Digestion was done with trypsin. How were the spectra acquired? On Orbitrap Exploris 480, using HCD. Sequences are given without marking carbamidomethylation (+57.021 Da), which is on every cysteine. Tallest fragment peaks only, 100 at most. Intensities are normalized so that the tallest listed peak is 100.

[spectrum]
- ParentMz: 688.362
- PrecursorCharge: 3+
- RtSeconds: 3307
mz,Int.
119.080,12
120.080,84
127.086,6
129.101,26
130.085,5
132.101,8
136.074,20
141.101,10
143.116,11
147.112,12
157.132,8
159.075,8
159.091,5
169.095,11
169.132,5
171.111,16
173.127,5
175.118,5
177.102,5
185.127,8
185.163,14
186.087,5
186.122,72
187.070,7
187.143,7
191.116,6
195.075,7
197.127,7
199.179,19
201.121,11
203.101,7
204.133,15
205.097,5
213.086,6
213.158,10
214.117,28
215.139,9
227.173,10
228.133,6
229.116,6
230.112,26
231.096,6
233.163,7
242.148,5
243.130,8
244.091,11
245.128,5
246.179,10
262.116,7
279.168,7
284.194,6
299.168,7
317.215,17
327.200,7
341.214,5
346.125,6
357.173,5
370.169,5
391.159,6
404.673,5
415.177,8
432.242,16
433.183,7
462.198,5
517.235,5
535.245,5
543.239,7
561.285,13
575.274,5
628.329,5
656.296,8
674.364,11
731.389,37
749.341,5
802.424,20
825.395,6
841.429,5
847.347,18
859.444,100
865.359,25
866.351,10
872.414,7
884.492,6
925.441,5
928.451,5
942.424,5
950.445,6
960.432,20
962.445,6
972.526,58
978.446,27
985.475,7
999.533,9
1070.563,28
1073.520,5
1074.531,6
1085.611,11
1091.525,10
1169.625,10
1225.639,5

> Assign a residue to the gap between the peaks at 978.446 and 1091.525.
Gap: 113.079 | Match: leucine or isoleucine (L/I) | Residue mass: 113.084

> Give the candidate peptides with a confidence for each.
* TQSAFSEGGLIIGAGLEDLGK - very high, 99%

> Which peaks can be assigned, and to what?
y1	147.112
y2	204.133
y3	317.215
y4	432.242
y5	561.285
y6	674.364
y7	731.389
y8	802.424
y9	859.444
y10	972.526
y11	1085.611
b2	230.112
b5	535.245
b9	865.359
b10	978.446
b11	1091.525
y1-H2O	129.101
y1-NH3	130.085
y2-H2O	186.122
y9-H2O	841.429
b2-NH3	213.086
b4-H2O	370.169
b5-H2O	517.235
b9-H2O	847.347
b10-H2O	960.432
b11-H2O	1073.520
a10	950.445
int(GL-CO)	143.116
int(SA)	159.075
int(GL)	171.111
int(GAG)	186.087
int(EG)	187.070
int(LI-CO)	199.179
int(DL-CO)	201.121
int(LE-CO)	215.139
int(LI)	227.173
int(GGL)	228.133
int(DL)	229.116
int(IGA)	242.148
int(LE)	243.130
int(EGG)	244.091
int(GLI)	284.194
int(IGAG)	299.168
int(GGLI)	341.214
int(EGGL)	357.173
int(GLED)	415.177
immonium F	120.080
b11-H2O iso1	1074.531